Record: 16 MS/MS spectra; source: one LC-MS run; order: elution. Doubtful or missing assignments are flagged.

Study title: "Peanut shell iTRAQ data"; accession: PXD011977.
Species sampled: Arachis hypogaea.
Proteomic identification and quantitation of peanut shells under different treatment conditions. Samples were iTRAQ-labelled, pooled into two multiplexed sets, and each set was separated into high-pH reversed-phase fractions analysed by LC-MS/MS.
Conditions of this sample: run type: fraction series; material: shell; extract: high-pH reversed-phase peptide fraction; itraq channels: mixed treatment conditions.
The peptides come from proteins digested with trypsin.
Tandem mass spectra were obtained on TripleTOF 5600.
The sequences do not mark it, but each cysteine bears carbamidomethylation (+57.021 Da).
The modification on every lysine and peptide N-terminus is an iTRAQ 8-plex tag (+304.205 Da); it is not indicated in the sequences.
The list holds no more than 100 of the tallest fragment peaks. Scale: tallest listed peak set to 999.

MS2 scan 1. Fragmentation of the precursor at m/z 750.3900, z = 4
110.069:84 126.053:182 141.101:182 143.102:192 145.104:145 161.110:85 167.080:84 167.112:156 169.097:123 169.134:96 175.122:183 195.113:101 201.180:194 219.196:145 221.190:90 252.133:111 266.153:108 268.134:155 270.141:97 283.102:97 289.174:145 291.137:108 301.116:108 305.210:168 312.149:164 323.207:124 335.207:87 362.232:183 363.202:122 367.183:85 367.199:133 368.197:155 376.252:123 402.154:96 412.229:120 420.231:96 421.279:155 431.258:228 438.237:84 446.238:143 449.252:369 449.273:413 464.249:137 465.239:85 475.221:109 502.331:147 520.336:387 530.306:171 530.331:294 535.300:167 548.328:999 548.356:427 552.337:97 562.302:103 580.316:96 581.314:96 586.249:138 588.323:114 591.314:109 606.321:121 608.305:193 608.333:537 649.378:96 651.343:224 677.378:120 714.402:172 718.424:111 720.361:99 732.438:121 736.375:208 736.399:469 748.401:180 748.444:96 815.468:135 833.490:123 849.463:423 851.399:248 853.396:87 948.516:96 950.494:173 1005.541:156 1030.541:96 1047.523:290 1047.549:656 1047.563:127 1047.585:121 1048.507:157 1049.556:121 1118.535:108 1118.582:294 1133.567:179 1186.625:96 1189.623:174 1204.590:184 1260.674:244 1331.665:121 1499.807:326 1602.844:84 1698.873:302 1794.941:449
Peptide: GSVPSTN[Deamidated]GQAPPPATAAAAPVDQPQHAR (prob. 0.95)
PTMs: deamidation on N7 | Backbone bonds with an ion: 14 of 27 | Order not shown by the fragments: P4-Q9, P11-T15, P24-A27
Peak annotations: 175.12 -> y1, 608.33 -> y5, 736.38 -> y6, 851.40 -> y7, 950.49 -> y8, 1047.52 -> y9, 1118.58 -> y10, 1189.62 -> y11, 1331.67 -> y13, 1794.94 -> y18, 362.23 -> b1, 449.27 -> b2, 548.33 -> b3, 1133.57 -> b9, 1204.59 -> b10, 431.26 -> b2-18, 530.33 -> b3-18, 714.40 -> b5-18, 815.47 -> b6-18, 421.28 -> a2, 520.34 -> a3, 252.13 -> int. PAT-18, 270.14 -> int. PAT, 301.12 -> int. N[Deamidated]GQ, 363.20 -> int. APPP, 464.25 -> int. PPPAT, 110.07 -> imm. H, 305.21 -> cleaved tag

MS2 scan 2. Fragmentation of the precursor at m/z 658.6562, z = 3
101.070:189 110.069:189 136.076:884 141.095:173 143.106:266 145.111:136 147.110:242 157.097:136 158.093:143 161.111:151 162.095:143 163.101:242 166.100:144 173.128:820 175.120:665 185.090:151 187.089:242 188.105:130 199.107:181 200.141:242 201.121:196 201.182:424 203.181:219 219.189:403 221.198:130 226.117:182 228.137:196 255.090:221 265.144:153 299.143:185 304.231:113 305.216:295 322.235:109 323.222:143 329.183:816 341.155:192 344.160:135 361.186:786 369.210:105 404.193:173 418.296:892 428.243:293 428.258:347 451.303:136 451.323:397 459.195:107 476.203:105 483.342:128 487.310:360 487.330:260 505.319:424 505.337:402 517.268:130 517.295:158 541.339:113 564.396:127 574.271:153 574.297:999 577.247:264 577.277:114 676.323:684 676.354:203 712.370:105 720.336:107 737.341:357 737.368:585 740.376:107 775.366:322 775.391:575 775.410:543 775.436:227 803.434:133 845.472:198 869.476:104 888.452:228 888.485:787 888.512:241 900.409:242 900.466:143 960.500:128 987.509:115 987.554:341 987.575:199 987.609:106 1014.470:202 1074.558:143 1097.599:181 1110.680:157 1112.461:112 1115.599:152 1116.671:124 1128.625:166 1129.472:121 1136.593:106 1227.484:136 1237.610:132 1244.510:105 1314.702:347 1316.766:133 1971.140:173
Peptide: ISPQDN[Deamidated]NYYGLNDR (prob. 0.99)
PTMs: deamidation on N6 | Backbone bonds with an ion: 11 of 13 | Order not shown by the fragments: P3-Q4, N12-D13
Peak annotations: 175.12 -> y1, 404.19 -> y3, 517.27 -> y4, 574.30 -> y5, 737.37 -> y6, 900.41 -> y7, 1014.47 -> y8, 1129.47 -> y9, 1244.51 -> y10, 418.30 -> b1, 505.34 -> b2, 845.47 -> b5, 960.50 -> b6, 1074.56 -> b7, 1237.61 -> b8, 158.09 -> y1-17, 720.34 -> y6-17, 1112.46 -> y9-17, 1227.48 -> y10-17, 487.31 -> b2-18, 101.07 -> imm. Q, 136.08 -> imm. Y, 305.22 -> cleaved tag

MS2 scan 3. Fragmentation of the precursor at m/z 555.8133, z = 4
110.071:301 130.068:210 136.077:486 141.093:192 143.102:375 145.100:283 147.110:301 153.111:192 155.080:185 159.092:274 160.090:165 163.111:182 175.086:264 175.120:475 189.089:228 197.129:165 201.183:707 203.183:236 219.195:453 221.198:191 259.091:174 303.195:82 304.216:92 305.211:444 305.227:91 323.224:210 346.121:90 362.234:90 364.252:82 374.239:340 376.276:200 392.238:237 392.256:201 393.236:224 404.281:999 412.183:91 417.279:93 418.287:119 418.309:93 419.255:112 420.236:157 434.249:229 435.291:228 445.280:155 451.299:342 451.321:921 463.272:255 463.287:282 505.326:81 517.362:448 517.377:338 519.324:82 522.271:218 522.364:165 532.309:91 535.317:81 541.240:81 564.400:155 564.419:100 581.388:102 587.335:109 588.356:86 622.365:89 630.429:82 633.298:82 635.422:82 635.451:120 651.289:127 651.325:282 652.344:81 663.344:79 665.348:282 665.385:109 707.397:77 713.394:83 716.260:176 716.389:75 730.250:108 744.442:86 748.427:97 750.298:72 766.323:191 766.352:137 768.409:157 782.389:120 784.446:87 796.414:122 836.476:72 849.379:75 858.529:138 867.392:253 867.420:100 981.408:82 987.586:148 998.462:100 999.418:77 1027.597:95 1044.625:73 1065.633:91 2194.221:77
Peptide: VLIGGNEGPEGQ[Deamidated]EAIK (prob. 0.50); or VLIGGNEGPEGQEAIK at M+1 (prob. 0.20)
Either deamidation, or the instrument picked a heavier isotope.
Peak annotations, taking the likeliest candidate: 451.32 -> y1, 564.40 -> y2, 635.45 -> y3, 404.28 -> b1, 517.36 -> b2, 858.53 -> b6, 987.59 -> b7, 374.24 -> y4-17^2, 305.21 -> cleaved tag

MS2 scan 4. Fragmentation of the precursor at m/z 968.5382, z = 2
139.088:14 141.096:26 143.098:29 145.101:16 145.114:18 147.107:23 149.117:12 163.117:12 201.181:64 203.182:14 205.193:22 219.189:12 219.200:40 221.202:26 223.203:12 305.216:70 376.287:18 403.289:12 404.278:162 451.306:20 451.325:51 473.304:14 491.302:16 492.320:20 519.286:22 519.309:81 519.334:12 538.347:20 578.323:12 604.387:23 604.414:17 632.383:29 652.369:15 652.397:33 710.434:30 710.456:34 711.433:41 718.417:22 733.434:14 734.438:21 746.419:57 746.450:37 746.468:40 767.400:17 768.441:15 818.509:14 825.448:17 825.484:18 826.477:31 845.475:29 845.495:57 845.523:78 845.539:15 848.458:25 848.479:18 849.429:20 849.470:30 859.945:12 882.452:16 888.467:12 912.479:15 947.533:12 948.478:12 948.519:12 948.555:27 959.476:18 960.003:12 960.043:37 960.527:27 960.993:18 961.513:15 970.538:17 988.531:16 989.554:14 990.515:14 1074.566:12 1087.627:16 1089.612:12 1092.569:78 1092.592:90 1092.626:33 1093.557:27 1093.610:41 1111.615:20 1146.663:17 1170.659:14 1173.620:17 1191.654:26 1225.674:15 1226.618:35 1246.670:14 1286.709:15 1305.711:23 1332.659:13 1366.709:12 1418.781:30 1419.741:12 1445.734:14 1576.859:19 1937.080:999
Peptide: VSLEDVYN[Deamidated]GTTK at M+1 (prob. 0.65)
Peak annotations: 451.33 -> y1, 710.43 -> y4, 825.45 -> y5, 988.53 -> y6, 404.28 -> b1, 491.30 -> b2, 604.39 -> b3, 733.43 -> b4, 848.46 -> b5, 947.53 -> b6, 473.30 -> b2-18, 1092.59 -> b7-18, 376.29 -> a1, 711.43 -> y4+i, 734.44 -> b4+i

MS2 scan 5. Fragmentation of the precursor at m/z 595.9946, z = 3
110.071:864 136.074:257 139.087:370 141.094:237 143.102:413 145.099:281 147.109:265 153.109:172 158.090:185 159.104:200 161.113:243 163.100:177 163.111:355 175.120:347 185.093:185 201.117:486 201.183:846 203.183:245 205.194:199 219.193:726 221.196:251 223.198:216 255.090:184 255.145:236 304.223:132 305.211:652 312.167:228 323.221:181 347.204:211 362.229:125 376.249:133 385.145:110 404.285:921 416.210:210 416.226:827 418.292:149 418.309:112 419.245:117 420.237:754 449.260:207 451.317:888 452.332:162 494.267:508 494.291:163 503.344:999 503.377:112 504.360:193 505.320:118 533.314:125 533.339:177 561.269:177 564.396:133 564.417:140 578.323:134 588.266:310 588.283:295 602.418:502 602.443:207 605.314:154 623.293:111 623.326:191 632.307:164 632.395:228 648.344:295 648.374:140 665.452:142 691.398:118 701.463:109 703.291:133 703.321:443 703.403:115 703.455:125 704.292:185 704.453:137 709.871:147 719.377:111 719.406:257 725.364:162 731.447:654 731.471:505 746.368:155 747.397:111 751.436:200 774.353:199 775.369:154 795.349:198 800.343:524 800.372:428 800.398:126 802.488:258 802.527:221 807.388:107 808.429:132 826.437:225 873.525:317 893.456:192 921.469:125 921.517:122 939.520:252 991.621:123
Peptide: VVVEAALPN[Deamidated]GN[Deamidated]SGPR (prob. 0.99)
PTMs: deamidation on N9 and deamidation on N11 | Backbone bonds with an ion: 11 of 14 | Order not shown by the fragments: G10-N11, S12-P14
Peak annotations: 175.12 -> y1, 416.23 -> y4, 588.27 -> y6, 703.29 -> y7, 800.34 -> y8, 404.29 -> b1, 503.34 -> b2, 602.42 -> b3, 731.47 -> b4, 802.49 -> b5, 873.53 -> b6, 158.09 -> y1-17, 255.15 -> y2-17, 312.17 -> y3-17, 703.46 -> a4, 305.21 -> cleaved tag

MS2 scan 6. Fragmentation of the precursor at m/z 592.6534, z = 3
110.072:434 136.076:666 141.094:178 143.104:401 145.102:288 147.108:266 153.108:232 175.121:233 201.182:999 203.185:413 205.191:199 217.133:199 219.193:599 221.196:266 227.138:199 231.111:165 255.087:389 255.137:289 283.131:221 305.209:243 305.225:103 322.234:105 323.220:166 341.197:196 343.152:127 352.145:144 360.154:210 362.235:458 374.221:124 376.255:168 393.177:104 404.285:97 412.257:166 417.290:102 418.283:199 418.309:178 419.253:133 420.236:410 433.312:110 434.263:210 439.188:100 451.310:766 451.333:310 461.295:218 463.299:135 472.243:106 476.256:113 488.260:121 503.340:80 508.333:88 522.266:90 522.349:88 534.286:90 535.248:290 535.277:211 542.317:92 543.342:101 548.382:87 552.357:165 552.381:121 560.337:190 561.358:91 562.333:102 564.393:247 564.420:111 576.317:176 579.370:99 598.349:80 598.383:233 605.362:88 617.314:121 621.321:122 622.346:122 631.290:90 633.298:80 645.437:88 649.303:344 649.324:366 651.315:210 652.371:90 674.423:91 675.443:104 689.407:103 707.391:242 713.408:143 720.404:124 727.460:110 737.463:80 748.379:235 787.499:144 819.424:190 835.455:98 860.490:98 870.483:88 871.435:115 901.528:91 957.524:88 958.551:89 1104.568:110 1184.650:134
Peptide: DNN[Deamidated]VAPFDFK (prob. 0.80); or DN[Deamidated]NVAPFDFK (prob. 0.10)
Same sequence; the site is what is uncertain.
Peak annotations, taking the likeliest candidate: 451.31 -> y1, 598.38 -> y2, 713.41 -> y3, 860.49 -> y4, 957.52 -> y5, 420.24 -> b1, 534.29 -> b2, 649.30 -> b3, 748.38 -> b4, 819.42 -> b5, 631.29 -> b3-18, 621.32 -> a3, 305.21 -> cleaved tag

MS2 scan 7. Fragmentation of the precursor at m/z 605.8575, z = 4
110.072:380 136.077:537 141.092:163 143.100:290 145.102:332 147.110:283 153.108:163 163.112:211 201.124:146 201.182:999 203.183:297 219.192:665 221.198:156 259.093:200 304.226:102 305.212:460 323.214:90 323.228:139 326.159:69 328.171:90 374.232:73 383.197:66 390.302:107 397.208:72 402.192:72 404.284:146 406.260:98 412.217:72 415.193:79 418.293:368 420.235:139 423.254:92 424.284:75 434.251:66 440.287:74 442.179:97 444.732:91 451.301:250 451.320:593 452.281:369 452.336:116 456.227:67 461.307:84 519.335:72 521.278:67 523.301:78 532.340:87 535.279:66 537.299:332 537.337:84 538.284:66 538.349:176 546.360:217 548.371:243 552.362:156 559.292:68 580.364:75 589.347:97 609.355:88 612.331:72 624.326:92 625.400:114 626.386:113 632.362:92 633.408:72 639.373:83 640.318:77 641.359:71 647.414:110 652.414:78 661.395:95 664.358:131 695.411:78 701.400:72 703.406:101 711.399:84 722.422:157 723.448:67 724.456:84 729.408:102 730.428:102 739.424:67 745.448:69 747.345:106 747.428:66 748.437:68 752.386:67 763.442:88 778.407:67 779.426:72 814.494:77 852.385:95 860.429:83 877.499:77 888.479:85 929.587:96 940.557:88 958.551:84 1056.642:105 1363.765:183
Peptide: LQNSPLVPPSTLGSVSSK at M+1 (prob. 0.70)
Peak annotations: 451.32 -> y1, 538.35 -> y2, 724.46 -> y4, 1363.77 -> y11, 418.29 -> b1, 546.36 -> b2, 747.43 -> b4, 1056.64 -> b7, 729.41 -> b4-18, 940.56 -> b6-17, 390.30 -> a1, 305.21 -> cleaved tag, 748.44 -> b4+i

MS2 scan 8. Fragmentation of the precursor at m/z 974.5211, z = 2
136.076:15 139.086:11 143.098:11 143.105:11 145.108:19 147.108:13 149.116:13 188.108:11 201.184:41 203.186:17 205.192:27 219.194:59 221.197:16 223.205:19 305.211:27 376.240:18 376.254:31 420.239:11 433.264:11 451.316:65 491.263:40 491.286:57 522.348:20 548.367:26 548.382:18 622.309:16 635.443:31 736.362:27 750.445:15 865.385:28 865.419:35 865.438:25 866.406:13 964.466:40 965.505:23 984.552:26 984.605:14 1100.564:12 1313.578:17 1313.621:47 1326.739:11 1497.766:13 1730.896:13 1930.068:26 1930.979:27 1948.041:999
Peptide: ADMNEVYADLAK (prob. 0.99)
PTMs: only the fixed ones | Backbone bonds with an ion: 9 of 11 | Order not shown by the fragments: Y7-D9
Peak annotations: 451.32 -> y1, 522.35 -> y2, 635.44 -> y3, 984.55 -> y6, 1326.74 -> y9, 376.25 -> b1, 491.29 -> b2, 622.31 -> b3, 736.36 -> b4, 865.42 -> b5, 964.47 -> b6, 1313.58 -> b9, 965.51 -> prec-18^2, 1948.04 -> prec, 136.08 -> imm. Y, 305.21 -> cleaved tag

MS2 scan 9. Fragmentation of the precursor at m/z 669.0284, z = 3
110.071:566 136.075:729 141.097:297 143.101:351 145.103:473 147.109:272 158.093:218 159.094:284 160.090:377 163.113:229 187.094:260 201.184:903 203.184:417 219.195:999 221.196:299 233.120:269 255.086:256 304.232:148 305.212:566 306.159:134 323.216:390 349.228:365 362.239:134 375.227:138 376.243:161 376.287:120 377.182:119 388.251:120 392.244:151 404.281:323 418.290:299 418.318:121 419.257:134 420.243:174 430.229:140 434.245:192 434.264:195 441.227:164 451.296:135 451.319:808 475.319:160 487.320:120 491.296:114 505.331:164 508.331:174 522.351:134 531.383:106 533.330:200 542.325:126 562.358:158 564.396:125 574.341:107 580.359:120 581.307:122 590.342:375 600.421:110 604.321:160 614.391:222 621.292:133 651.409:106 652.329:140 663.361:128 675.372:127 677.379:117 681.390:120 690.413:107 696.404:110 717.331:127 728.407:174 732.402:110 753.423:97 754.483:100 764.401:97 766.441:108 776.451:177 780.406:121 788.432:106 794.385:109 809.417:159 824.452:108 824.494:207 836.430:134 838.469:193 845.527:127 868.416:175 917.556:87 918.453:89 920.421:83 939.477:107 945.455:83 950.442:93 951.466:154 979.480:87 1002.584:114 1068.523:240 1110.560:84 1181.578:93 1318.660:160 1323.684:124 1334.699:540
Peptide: GIDYN[Deamidated]AEIPFEK (prob. 0.85)
PTMs: deamidation on N5 | Backbone bonds with an ion: 9 of 11 | Order not shown by the fragments: N5-A6, P9-F10
Peak annotations: 451.32 -> y1, 580.36 -> y2, 824.49 -> y4, 362.24 -> b1, 475.32 -> b2, 590.34 -> b3, 753.42 -> b4, 939.48 -> b6, 1068.52 -> b7, 1181.58 -> b8, 562.36 -> a3, 663.36 -> prec-17^3, 136.08 -> imm. Y, 305.21 -> cleaved tag

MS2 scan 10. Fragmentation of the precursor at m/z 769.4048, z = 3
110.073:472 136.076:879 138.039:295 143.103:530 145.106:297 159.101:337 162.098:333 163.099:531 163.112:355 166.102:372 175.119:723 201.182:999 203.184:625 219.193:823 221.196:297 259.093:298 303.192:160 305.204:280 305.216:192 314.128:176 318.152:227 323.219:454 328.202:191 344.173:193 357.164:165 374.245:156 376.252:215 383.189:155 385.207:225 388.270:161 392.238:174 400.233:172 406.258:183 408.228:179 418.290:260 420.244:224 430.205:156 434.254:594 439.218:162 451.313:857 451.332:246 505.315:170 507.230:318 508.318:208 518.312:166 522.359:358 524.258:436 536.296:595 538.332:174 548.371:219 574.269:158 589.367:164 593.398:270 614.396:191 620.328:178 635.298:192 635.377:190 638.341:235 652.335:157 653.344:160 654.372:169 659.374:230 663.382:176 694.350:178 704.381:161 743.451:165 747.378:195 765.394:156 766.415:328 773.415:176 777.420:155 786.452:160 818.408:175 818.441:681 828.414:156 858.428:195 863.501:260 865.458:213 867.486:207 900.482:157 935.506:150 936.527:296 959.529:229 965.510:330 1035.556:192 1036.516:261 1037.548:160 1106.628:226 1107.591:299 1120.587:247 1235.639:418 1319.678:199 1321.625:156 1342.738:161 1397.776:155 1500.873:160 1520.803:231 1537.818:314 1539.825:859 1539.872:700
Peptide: SGSPANFAAYTAVLQPHDR (prob. 0.99)
PTMs: only the fixed ones | Backbone bonds with an ion: 10 of 18 | Peptide ends: one end was not made by the enzyme | Order not shown by the fragments: G2-S3, P4-A5, Y10-T11, A12-V13, L14-Q15, P16-D18
Peak annotations: 175.12 -> y1, 524.26 -> y4, 765.39 -> y6, 935.51 -> y8, 392.24 -> b1, 536.30 -> b3, 704.38 -> b5, 818.44 -> b6, 965.51 -> b7, 1107.59 -> b9, 507.23 -> y4-17, 635.30 -> y5-17, 318.15 -> y5-17^2, 747.38 -> y6-18, 828.41 -> y15-18^2, 110.07 -> imm. H, 136.08 -> imm. Y

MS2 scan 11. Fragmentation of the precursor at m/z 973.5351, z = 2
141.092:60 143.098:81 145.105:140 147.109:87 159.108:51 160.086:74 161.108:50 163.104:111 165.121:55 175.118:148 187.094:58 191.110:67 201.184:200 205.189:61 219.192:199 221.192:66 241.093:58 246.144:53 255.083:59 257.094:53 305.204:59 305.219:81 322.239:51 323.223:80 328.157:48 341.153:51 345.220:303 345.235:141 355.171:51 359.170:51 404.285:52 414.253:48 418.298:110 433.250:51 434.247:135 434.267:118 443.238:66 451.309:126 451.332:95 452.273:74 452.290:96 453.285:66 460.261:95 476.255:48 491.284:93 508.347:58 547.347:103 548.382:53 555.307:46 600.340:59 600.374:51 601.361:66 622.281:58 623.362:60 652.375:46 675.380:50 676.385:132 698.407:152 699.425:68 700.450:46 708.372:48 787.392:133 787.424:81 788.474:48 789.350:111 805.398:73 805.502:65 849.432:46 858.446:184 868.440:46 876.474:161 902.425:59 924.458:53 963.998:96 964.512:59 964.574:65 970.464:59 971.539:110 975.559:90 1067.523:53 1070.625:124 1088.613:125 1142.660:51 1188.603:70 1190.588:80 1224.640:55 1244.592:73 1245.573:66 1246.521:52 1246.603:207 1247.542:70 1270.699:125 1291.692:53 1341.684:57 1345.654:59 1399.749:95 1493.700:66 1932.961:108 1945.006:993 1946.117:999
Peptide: ELEEAVLAGGAAAN[Deamidated]AVR (prob. 0.95)
PTMs: deamidation on N14 | Backbone bonds with an ion: 9 of 16 | Order not shown by the fragments: E4-A5, G9-N14, A15-V16
Peak annotations: 175.12 -> y1, 345.22 -> y3, 787.39 -> y9, 858.45 -> y10, 971.54 -> y11, 1270.70 -> y14, 434.25 -> b1, 547.35 -> b2, 676.39 -> b3, 876.47 -> b5, 1088.61 -> b7, 787.42 -> b4-18, 1070.63 -> b7-18, 964.51 -> prec-18^2

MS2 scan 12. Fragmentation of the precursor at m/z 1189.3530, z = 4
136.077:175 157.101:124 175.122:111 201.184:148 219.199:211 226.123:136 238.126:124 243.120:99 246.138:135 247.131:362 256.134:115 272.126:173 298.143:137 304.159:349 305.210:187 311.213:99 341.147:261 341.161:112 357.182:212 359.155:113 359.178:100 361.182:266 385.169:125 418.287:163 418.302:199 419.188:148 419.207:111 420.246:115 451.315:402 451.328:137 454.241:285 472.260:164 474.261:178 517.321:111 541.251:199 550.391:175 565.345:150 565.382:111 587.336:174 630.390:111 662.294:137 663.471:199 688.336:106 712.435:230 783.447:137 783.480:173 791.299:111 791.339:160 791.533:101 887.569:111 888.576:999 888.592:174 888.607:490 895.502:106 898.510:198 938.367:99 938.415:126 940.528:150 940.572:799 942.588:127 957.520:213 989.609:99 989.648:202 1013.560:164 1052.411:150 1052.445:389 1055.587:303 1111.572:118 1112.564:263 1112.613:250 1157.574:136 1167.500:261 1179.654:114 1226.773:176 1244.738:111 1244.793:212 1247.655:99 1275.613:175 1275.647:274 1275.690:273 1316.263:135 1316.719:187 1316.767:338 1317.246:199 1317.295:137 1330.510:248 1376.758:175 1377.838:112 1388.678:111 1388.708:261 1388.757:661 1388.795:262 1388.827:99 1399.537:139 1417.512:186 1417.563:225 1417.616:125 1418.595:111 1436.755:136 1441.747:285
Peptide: IVTRDVPIVESSEN[Deamidated]VDDEVEELSDGGHVFAVGDFVWGK (prob. 0.30); or IVTRDVPIVESSENVDDEVEELSDGGHVFAVGDFVWGK at M+1 (prob. 0.20); or INVTPGSSCHCIEPGWFRFCFTTLSEKDVSVVMER (prob. 0.05)
Peak annotations, taking the likeliest candidate: 451.32 -> y1, 940.57 -> y5, 1055.59 -> y6, 1112.61 -> y7, 1112.56 -> y18^2, 418.30 -> b1

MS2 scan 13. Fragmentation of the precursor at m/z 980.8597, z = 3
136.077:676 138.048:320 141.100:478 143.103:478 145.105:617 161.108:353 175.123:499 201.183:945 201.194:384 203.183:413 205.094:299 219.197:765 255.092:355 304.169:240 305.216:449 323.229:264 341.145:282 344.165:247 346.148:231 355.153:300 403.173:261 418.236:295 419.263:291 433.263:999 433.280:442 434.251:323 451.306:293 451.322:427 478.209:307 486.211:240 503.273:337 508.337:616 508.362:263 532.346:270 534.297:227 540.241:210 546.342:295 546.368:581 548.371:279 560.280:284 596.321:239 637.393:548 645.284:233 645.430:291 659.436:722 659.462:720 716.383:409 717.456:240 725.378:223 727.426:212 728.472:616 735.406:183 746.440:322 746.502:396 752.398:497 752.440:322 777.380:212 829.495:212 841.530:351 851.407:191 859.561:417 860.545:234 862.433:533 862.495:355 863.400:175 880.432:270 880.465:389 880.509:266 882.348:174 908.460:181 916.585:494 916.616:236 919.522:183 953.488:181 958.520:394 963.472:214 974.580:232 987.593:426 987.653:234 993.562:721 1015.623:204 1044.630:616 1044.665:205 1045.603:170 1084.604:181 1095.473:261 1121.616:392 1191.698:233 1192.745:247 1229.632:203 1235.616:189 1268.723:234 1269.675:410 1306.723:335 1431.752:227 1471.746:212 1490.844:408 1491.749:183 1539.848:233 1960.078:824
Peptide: QILSLGAGFDTTYFQLQDEGK at M+1 (prob. 0.98)
PTMs: only the fixed ones | Backbone bonds with an ion: 15 of 20 | Order not shown by the fragments: S4-L5, A7-G8, Y13-F14
Peak annotations: 451.32 -> y1, 508.34 -> y2, 637.39 -> y3, 752.40 -> y4, 880.47 -> y5, 993.56 -> y6, 1121.62 -> y7, 1431.75 -> y9, 716.38 -> y9^2, 433.26 -> b1, 659.44 -> b3, 859.56 -> b5, 916.59 -> b6, 1044.63 -> b8, 1191.70 -> b9, 1306.72 -> b10, 728.47 -> b4-18, 841.53 -> b5-18, 1490.84 -> b12-18, 136.08 -> imm. Y

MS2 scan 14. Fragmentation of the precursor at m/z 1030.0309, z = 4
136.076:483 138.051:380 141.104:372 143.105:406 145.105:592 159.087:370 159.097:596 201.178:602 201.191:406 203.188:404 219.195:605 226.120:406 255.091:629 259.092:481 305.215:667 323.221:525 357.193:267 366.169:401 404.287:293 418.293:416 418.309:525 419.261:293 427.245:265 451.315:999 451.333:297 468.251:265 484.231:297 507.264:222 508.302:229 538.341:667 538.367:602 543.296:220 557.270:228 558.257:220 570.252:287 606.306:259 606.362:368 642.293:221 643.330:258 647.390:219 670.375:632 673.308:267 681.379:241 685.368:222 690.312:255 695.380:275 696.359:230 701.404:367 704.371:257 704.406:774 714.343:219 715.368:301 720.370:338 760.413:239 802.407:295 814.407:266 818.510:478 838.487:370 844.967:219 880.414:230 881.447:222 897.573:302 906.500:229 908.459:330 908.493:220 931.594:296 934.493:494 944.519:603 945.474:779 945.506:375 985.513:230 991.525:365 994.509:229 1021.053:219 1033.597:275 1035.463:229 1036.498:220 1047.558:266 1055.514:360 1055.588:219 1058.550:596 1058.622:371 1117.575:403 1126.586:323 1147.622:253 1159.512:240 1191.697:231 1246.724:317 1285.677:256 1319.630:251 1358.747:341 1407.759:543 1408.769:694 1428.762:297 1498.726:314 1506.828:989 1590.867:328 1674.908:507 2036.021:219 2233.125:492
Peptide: IHDLIGTHTDVPAPDMGTGPQ[Ammonia-loss]TM[Oxidation]AWILDEYSK (prob. 0.20); or IHDLIGTHTDVPAPDM[Oxidation]GTGPQ[Ammonia-loss]TMAWILDEYSK (prob. 0.15)
Same sequence; the site is what is uncertain.
Peak annotations, taking the likeliest candidate: 451.32 -> y1, 538.34 -> y2, 701.40 -> y3, 945.47 -> y5, 1058.55 -> y6, 1428.76 -> y9, 1055.51 -> y26^3, 418.29 -> b1, 670.38 -> b3, 1191.70 -> b8, 1407.76 -> b10, 704.37 -> b10^2, 1506.83 -> b11, 1674.91 -> b13, 2233.13 -> b19, 814.41 -> b21^3, 2036.02 -> y16-64, 695.38 -> b10-18^2, 136.08 -> imm. Y, 1408.77 -> b10+i

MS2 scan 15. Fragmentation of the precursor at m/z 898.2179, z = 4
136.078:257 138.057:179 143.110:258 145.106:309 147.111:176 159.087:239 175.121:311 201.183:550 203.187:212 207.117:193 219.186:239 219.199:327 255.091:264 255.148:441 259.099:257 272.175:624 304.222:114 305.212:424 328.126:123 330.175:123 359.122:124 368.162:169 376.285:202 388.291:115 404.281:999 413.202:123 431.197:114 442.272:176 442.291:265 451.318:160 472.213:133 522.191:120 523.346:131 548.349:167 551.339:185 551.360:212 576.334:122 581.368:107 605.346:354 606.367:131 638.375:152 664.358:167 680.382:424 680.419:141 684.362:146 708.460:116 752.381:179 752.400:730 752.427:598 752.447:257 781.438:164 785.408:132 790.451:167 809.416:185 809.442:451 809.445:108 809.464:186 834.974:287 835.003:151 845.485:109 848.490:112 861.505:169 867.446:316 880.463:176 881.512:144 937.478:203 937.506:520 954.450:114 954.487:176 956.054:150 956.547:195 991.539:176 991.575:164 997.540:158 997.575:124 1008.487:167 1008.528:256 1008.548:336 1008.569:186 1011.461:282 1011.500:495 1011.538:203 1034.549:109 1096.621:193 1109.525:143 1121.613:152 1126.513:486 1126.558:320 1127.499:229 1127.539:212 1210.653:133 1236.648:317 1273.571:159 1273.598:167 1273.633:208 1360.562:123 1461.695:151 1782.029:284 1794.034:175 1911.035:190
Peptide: VFEEAGALDKLEAFTSFN[Deamidated]GSDFYGLPR (prob. 0.99)
PTMs: deamidation on N18 | Backbone bonds with an ion: 23 of 26 | Order not shown by the fragments: F14-S16, G24-L25
Peak annotations: 175.12 -> y1, 272.18 -> y2, 442.27 -> y4, 605.35 -> y5, 752.40 -> y6, 867.45 -> y7, 954.45 -> y8, 1011.50 -> y9, 1126.51 -> y10, 1273.60 -> y11, 785.41 -> y18^3, 404.28 -> b1, 551.36 -> b2, 680.38 -> b3, 809.44 -> b4, 880.46 -> b5, 937.51 -> b6, 1008.53 -> b7, 1121.61 -> b8, 1236.65 -> b9, 834.97 -> b10^2, 1782.03 -> b11, 1911.04 -> b12, 956.05 -> b12^2, 991.54 -> b13^2, 255.15 -> y2-17, 376.29 -> a1, 523.35 -> a2, 781.44 -> a4, 368.16 -> int. FYG, 136.08 -> imm. Y, 305.21 -> cleaved tag

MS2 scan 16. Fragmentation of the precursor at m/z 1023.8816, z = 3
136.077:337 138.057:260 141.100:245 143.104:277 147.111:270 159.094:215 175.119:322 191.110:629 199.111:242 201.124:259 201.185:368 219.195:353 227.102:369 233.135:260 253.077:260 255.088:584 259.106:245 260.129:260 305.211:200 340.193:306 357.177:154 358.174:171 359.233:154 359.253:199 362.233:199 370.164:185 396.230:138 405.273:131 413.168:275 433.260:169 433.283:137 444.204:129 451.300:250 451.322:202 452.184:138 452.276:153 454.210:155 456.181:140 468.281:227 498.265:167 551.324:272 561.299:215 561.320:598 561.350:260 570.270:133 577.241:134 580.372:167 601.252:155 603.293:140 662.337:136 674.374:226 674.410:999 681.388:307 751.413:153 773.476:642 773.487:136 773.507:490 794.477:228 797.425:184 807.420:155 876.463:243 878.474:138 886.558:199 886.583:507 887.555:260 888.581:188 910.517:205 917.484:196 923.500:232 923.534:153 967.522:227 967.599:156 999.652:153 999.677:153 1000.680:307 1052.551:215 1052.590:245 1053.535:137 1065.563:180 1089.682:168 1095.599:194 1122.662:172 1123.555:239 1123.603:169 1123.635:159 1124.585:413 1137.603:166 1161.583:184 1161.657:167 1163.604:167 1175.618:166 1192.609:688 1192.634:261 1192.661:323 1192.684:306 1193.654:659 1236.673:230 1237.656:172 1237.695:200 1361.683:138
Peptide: unassigned